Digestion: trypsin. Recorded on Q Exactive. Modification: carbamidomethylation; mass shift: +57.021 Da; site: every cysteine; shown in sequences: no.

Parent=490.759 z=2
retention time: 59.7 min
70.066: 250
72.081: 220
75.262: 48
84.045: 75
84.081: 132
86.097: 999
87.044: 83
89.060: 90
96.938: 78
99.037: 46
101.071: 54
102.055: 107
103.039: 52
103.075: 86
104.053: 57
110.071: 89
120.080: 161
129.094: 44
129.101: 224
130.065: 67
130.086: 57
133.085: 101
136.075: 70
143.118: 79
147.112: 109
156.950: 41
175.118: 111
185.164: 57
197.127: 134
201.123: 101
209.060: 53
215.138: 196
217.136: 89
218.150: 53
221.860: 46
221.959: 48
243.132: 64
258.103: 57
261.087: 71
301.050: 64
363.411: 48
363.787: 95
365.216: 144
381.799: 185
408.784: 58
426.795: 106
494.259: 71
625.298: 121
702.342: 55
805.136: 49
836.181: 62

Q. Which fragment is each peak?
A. y1 (147.112); y2 (218.150); y3 (365.216); y4 (494.259); y5 (625.298); b2 (243.132); y1-H2O (129.101); y1-NH3 (130.086); y2-NH3 (201.123); a1 (102.055); a2 (215.138); ME internal (261.087); immonium E-H2O (84.045); immonium K-NH3 (84.081); immonium L/I (86.097); immonium M (104.053); immonium F (120.080)

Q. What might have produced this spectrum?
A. ELLMEFAK
Probability: 0.99

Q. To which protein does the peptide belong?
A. Chaperone protein DnaJ (dnaJ, A0A0K2GD60), residues 346 to 353.

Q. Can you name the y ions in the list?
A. y1, y2, y3, y4 and y5.

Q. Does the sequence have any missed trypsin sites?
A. Zero.

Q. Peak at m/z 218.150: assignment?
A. At m/z 218.150: y2, corresponding to the last 2 residues (AK), charge 1+.